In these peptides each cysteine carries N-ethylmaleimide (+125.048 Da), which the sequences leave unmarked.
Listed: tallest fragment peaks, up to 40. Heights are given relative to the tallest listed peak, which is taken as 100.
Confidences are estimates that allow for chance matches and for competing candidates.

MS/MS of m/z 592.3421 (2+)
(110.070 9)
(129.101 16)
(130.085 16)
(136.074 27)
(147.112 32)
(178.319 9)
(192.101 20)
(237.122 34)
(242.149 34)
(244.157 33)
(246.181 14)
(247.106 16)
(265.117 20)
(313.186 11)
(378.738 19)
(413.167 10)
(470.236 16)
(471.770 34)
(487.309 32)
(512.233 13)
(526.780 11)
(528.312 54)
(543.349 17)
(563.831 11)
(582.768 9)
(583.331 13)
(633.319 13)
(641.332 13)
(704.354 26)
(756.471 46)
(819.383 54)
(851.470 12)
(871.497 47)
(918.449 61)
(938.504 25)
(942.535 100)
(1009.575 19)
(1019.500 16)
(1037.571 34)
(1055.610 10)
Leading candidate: GAIADGRPLSVK (high)
PTMs: none | Precursor mass error: -2.0 ppm | Backbone bonds with an ion: 9 of 11 | Residues the ladder does not order: G6-R7, P8-L9
Identified fragments: y1+ (147.112), y2+ (246.181), y5+ (543.349), y7+ (756.471), y7++ (378.738), y8+ (871.497), y9+ (942.535), y9++ (471.770), y10+ (1055.610), y10++ (528.312), y11++ (563.831), b3+ (242.149), b4+ (313.186), b7+ (641.332), b9+ (851.470), b10+ (938.504), b11+ (1037.571), y1-H2O+ (129.101), y1-NH3+ (130.085), a11+ (1009.575), p-H2O++ (583.331)

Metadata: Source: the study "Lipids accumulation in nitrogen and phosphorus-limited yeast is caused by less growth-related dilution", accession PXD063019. Species in the dataset: Yarrowia lipolytica and Rhodotorula toruloides. Protease: trypsin. Peptides were fragmented with HCD.